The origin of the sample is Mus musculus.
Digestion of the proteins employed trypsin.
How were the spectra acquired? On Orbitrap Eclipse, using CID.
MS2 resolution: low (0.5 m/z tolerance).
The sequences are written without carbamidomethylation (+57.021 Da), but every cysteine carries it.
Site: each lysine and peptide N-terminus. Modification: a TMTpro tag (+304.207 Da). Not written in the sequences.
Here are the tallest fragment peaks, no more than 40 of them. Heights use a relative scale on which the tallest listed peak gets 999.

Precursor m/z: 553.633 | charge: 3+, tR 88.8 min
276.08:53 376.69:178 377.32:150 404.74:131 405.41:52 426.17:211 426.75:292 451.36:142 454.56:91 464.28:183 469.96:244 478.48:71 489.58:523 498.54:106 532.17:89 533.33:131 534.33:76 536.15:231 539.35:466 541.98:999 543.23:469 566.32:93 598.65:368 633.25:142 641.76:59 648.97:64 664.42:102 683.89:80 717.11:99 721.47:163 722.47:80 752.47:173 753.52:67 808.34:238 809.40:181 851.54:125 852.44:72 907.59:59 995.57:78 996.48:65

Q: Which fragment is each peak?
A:
377.32 y3
404.74 y8^2
454.56 y9^2
464.28 y4
469.96 b5^2
489.58 b6-18^2
498.54 b6^2
533.33 y5-18
566.32 b2
598.65 b8^2
641.76 b9^2
664.42 y6
721.47 y7
722.47 y7 isotope
752.47 b3
753.52 b3 isotope
808.34 y8
851.54 b4
852.44 b4 isotope
907.59 y9
995.57 b6

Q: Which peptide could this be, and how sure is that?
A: NFWVSGLSSTTR
Reliability: very high

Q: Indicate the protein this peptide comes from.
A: Scaffold attachment factor B1 (Safb, D3YXK2), residues 429 to 440.

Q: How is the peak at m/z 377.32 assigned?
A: At m/z 377.32 the ion is y3, which denotes the last 3 residues (TTR), charge 1+.

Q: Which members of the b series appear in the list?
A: b2, b3, b4, b5, b6, b8 and b9.

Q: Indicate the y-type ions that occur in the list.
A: y3, y4, y6, y7, y8 and y9.